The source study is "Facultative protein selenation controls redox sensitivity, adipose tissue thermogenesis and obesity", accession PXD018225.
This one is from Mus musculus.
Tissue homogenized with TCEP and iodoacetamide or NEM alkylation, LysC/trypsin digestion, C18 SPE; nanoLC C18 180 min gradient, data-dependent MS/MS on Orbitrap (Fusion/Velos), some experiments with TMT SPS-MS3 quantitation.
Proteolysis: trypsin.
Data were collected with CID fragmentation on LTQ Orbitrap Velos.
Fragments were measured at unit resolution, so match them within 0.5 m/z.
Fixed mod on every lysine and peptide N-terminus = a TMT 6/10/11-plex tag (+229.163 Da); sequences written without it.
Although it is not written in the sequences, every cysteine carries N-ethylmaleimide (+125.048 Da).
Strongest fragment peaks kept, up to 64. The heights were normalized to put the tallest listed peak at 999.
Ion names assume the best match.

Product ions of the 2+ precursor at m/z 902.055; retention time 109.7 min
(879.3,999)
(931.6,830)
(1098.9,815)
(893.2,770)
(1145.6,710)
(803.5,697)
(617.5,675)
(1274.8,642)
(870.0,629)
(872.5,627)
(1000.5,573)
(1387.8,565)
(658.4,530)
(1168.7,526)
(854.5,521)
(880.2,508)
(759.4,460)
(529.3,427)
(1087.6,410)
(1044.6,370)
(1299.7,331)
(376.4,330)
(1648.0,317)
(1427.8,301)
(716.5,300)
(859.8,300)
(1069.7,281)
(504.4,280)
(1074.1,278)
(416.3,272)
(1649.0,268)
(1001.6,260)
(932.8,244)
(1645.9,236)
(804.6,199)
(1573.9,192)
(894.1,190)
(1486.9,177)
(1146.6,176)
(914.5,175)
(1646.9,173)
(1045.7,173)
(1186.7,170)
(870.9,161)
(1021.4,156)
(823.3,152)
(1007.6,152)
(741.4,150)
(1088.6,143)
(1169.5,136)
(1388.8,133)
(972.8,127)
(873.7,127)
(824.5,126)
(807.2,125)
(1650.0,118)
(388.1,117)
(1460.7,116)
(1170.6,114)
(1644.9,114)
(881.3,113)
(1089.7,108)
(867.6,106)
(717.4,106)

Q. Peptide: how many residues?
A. It contains 12 residues.

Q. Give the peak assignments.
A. 376.4 (y(1)), 388.1 (a(2)), 416.3 (b(2)), 504.4 (y(2)), 529.3 (b(3)), 617.5 (y(3)), 658.4 (b(4)), 716.5 (y(4)), 717.4 (y(4) iso1), 741.4 (b(5)-H2O), 759.4 (b(5)), 803.5 (y(5)), 804.6 (y(5) iso1), 854.5 (b(6)-H2O), 872.5 (b(6)), 873.7 (b(6) iso1), 893.2 (prec-H2O++), 914.5 (y(6)-NH3), 931.6 (y(6)), 1000.5 (b(7)), 1001.6 (b(7) iso1), 1044.6 (y(7)), 1045.7 (y(7) iso1), 1069.7 (b(8)-H2O), 1087.6 (b(8)), 1088.6 (b(8) iso1), 1145.6 (y(8)), 1146.6 (y(8) iso1), 1168.7 (b(9)-H2O), 1169.5 (b(9)-H2O iso1), 1186.7 (b(9)), 1274.8 (y(9)), 1299.7 (b(10)), 1387.8 (y(10)), 1388.8 (y(10) iso1), 1427.8 (b(11)), 1486.9 (y(11))

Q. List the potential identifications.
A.
1. SVLETIQSVLQK	very strong

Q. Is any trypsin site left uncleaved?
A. Count: 0.